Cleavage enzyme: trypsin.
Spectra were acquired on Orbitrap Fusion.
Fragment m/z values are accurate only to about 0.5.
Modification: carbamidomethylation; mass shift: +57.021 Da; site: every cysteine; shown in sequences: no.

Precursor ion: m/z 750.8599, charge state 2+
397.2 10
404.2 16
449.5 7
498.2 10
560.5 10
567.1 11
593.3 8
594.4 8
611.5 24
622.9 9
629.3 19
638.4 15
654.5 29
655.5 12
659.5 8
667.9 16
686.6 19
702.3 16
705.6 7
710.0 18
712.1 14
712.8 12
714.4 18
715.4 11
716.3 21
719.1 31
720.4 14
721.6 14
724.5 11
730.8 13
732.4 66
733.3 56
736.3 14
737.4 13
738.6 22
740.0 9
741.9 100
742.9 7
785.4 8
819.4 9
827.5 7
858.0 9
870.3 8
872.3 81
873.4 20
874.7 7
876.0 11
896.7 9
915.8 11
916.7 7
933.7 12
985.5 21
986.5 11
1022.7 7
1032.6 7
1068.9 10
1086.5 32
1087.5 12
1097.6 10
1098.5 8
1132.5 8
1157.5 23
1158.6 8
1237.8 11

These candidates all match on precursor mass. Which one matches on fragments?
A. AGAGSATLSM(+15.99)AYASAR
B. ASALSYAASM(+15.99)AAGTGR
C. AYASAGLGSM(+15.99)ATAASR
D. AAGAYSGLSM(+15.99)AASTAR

A; AGAGSATLSM(+15.99)AYASAR. Totals of matched b and y ions: 14 for A, 3 for B, 3 for C and 1 for D.

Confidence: 99%
Ion assignments: 404.2 -> y4, 567.1 -> y5, 638.4 -> y6, 785.4 -> y7, 872.3 -> y8, 985.5 -> y9, 1086.5 -> y10, 1157.5 -> y11, 622.9 -> y12++, 629.3 -> b8, 716.3 -> b9, 397.2 -> b6-H2O, 498.2 -> b7-H2O, 741.9 -> precursor-H2O++, 873.4 -> y8 iso1, 986.5 -> y9 iso1, 1087.5 -> y10 iso1, 1158.6 -> y11 iso1